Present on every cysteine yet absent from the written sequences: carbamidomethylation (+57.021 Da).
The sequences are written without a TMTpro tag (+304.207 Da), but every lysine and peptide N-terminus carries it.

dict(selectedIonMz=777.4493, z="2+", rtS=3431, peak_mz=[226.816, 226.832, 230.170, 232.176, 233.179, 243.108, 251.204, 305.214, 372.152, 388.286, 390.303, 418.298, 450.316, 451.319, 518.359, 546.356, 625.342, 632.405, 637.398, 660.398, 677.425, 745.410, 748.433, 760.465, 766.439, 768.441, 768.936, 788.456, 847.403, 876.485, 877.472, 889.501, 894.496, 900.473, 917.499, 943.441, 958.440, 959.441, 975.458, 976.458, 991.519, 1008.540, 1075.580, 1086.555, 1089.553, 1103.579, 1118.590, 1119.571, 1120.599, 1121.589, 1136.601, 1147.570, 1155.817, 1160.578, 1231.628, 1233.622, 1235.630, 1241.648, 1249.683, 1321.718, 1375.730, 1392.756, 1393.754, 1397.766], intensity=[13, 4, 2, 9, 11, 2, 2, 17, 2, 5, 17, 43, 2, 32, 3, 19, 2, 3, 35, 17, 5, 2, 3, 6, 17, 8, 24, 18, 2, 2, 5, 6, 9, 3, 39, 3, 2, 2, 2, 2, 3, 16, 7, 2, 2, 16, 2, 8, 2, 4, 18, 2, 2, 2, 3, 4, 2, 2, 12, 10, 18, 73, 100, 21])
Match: LQNQEWK, 0.99
Mods: only the fixed ones
Calculated monoisotopic mass: 1552.8859 Da
Intensity explained: 55%
Bond coverage: 6 of 6
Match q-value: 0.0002
Peak labels: QN internal 243.11 | cleaved tag 305.21 | NQE internal 372.15 | a1 390.30 | b1 418.30 | y1 451.32 | a2 518.36 | b2 546.36 | a3 632.41 | y2 637.40 | b3 660.40 | y3-H2O 748.43 | a4 760.47 | y3 766.44 | prec-H2O²⁺ 768.44 | prec-NH3²⁺ 768.94 | b4 788.46 | y4-H2O 876.49 | y4-NH3 877.47 | a5 889.50 | y4 894.50 | b5-NH3 900.47 | b5 917.50 | y5-NH3 991.52 | y5 1008.54 | a6 1075.58 | b6-NH3 1086.56 | b6 1103.58 | y6-H2O 1118.59 | y6-NH3 1119.57 | y6 1136.60

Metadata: Cleaved with trypsin. What were the spectra measured on? Orbitrap Fusion Lumos.